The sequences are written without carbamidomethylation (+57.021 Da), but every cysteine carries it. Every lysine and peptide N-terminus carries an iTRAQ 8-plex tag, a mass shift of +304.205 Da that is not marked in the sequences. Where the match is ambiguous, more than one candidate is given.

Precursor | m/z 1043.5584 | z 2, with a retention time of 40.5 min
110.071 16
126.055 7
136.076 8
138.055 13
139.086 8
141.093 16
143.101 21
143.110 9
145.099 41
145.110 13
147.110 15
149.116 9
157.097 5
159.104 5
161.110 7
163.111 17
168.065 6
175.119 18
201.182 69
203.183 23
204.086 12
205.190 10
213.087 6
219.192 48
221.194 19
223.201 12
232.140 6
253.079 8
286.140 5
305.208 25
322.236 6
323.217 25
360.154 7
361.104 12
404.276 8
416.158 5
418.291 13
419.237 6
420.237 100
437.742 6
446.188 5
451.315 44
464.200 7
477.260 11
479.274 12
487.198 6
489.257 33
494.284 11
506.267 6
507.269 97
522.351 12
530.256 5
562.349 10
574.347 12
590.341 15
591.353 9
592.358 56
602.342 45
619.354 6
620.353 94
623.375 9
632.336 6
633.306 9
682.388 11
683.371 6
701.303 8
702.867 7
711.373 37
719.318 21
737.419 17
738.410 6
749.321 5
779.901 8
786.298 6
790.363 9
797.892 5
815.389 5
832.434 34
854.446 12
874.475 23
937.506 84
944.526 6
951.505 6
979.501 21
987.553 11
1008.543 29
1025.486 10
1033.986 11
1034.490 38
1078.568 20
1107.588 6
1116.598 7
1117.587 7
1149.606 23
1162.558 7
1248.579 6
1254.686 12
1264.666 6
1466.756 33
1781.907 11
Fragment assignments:
451.315,y1
522.351,y2
682.388,y3
937.506,y6
1008.543,y7
1254.686,y9
1466.756,y11
420.237,b1
507.269,b2
620.353,b3
832.434,b5
979.501,b6
1078.568,b7
1149.606,b8
489.257,b2-H2O
602.342,b3-H2O
479.274,a2
592.358,a3
951.505,a6
213.087,internal-PD
360.154,internal-PDF
416.158,internal-PGTC
487.198,internal-PGTCA
530.256,internal-PDFVA
Likeliest peptide: DSIPDFVAPGTCAK - near certain
Modified residues: only the fixed ones
Chemical formula: C78[13C]14H148N22[15N]2O28S
Theoretical neutral mass: 2085.1026 Da
Precursor error: -0.2 ppm
Intensity explained: 45%
Backbone bonds with an ion: 10 of 13

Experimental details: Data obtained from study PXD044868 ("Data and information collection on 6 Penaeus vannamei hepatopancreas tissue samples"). Taxon: Penaeus vannamei. Protease for the digest: trypsin. Instrument of acquisition: Q Exactive HF.